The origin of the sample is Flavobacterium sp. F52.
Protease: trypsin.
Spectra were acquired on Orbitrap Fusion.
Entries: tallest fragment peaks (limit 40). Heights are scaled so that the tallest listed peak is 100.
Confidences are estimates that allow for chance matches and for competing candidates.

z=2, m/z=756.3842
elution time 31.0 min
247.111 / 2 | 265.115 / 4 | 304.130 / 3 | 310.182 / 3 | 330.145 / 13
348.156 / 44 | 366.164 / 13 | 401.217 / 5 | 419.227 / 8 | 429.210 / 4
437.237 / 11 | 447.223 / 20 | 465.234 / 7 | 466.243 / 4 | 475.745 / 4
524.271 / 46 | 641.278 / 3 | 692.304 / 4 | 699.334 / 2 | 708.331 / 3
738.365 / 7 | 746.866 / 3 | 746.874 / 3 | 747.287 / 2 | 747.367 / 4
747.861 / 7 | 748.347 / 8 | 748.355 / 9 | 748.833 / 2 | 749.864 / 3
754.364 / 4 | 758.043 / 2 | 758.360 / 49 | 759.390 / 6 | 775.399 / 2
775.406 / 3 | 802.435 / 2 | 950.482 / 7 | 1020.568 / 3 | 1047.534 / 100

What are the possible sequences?
YTTVPPVITDDYK [99%]

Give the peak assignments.
y_5 = 641.28; y_6 = 754.36; y_8 = 950.48; y_8(2+) = 475.75; y_9 = 1047.53; y_9(2+) = 524.27; b_2 = 265.12; b_3 = 366.16; b_4 = 465.23; b_3-18 = 348.16; b_4-18 = 447.22; a_4 = 437.24

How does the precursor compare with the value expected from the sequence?
The calculated m/z comes out at 756.3850, for an error of -1.1 ppm.

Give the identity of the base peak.
That's y_9 at m/z 1047.534, in other words the last 9 residues (PPVITDDYK), charge 1+.